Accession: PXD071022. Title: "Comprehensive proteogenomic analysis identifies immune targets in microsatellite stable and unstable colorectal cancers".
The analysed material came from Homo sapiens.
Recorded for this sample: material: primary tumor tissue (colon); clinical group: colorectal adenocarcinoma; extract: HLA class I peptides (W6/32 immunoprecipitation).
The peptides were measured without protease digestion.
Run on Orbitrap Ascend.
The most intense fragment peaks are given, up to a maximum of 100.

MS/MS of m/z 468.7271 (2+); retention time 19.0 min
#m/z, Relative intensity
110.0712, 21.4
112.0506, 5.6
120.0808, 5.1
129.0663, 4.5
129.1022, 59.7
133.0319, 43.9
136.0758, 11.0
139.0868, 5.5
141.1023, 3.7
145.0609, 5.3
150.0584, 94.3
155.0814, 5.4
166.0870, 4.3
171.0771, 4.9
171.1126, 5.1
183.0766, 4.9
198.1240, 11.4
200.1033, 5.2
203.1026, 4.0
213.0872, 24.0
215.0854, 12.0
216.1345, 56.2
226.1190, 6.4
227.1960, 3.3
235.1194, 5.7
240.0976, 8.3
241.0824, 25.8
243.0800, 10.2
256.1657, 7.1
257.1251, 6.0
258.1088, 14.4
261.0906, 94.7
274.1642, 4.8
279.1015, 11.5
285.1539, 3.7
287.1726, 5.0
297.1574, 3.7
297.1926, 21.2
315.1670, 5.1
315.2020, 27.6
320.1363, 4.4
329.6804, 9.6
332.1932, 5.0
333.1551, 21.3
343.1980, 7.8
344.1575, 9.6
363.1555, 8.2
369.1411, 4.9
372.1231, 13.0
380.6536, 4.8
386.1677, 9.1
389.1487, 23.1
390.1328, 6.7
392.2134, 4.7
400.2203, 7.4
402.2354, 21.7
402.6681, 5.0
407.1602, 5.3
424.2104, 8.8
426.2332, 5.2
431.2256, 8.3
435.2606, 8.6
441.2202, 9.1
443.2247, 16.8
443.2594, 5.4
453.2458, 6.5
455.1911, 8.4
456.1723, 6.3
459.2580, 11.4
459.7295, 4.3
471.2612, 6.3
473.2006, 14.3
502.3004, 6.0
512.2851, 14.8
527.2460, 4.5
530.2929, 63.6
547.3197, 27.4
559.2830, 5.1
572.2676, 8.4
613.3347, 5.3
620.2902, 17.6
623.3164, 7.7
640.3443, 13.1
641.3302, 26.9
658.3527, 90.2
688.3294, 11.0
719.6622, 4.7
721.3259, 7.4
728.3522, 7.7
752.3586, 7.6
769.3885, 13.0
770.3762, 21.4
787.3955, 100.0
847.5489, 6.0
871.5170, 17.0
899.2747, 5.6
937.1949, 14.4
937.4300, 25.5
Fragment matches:
y1	150.0584
y2	279.1015
y3	407.1602
y7	721.3259
b2	216.1345
b3	315.2020
b4	402.2354
b5	459.2580
b6	530.2929
b7	658.3527
b7 2+	329.6804
b8	787.3955
y2-H2O	261.0906
y3-H2O	389.1487
y3-NH3	390.1328
b2-H2O	198.1240
b3-H2O	297.1926
b6-H2O	512.2851
b7-H2O	640.3443
b7-NH3	641.3302
b8-H2O	769.3885
b8-NH3	770.3762
a6	502.3004
GA internal	129.0663
SG internal	145.0609
AQ internal	200.1033
QE-H2O internal	240.0976
GAQ internal	257.1251
QE internal	258.1088
VSGA internal	315.1670
SGAQ internal	344.1575
GAQE internal	386.1677
Best match: SKVSGAQEM
Estimated confidence: firm, 99%
Modified residues: none; Theoretical neutral mass: 935.4382 Da; Bond coverage: 7 of 8; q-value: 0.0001; Protein match: Perilipin-3 (PLIN3, O60664); Location: 127-135; Taxon: Homo sapiens; Precursor neutral mass: 935.440 Da